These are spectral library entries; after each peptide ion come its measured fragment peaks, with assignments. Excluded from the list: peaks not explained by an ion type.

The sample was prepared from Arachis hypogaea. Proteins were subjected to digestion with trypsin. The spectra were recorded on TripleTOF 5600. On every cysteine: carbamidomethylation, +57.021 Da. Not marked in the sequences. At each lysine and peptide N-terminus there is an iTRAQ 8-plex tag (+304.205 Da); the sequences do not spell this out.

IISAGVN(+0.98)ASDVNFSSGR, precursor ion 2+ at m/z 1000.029
175.117 131 y1
305.215 373 tag ion
418.300 999 b1
531.388 485 b2
553.277 136 y5
618.414 230 b3
689.443 143 b4
746.459 176 b5
766.390 594 y7
845.528 264 b6
968.441 202 y9
991.025 181 precursor-H2O²⁺
1039.490 529 y10
1136.488 180 y11-H2O
1154.500 331 y11
1233.655 293 b10
1310.613 355 y13
1468.668 592 y15
Match probability: 95%